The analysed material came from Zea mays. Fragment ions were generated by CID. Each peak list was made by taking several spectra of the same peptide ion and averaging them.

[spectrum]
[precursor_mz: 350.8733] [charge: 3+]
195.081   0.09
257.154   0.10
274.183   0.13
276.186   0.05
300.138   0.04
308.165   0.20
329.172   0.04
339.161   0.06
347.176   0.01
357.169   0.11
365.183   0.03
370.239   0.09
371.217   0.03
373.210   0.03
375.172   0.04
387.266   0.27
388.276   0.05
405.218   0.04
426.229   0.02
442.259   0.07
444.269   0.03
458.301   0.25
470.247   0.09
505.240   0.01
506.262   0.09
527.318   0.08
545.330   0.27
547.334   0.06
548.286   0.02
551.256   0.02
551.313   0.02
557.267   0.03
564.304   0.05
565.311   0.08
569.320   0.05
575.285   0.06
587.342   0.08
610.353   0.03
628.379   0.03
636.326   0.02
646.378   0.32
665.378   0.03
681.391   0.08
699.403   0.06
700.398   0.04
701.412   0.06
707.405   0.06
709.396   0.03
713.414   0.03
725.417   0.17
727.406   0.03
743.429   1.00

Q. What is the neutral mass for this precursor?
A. Multiplying (m/z − 1.00728) by 3 gives a neutral mass of 1049.598 Da.

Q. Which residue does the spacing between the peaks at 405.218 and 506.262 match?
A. Between the peaks lies a gap of 101.044, matching threonine (T), for which the residue mass is 101.048.

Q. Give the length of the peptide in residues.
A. It contains 10 residues.

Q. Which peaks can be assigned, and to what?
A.
274.183 → y2 +VR
387.266 → y3 +L
458.301 → y4 +A
545.330 → y5 +S
646.378 → y6 +T
743.429 → y7 +P
308.165 → b3 +LGH
405.218 → b4 +P
506.262 → b5 +T
257.154 → y2-NH3
370.239 → y3-NH3
527.318 → y5-H2O
725.417 → y7-H2O
575.285 → b6-H2O
195.081 → internal GH
357.169 → internal PTSA
371.217 → internal SALV
470.247 → internal PTSAL
569.320 → internal PTSALV
388.276 → y3 M+1

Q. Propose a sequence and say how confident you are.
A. LGHPTSALVR [99%]

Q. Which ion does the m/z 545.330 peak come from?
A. m/z 545.330 corresponds to y5, i.e. the last 5 residues (SALVR), charge 1+.

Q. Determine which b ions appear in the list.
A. b3, b4 and b5.

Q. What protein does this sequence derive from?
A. Isoflavone reductase homolog IRL (IRL, P52580), residues 28 to 37.